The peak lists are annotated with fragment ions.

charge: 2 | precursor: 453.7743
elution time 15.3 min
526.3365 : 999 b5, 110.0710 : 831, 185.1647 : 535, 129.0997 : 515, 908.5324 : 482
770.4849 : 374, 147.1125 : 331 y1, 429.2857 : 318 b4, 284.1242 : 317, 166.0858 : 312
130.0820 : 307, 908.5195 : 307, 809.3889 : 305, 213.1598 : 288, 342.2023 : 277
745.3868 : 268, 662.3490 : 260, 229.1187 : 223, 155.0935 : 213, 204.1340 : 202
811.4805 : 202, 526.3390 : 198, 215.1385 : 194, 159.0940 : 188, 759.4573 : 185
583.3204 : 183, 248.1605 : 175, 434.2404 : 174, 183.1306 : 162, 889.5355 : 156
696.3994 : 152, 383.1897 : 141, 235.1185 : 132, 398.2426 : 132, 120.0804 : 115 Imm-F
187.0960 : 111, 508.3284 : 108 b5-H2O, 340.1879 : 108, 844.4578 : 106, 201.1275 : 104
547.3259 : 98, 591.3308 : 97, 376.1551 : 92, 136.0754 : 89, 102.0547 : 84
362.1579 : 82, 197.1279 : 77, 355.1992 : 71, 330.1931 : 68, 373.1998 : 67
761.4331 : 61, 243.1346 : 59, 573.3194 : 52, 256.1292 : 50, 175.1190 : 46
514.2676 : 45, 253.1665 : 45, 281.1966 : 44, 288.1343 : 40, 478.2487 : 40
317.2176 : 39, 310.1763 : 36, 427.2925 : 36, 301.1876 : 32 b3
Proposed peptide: TAKKPFSK
ID confidence: possible
Close rivals: -
Observed mass: 905.534 Da

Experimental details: Digestion protease: trypsin.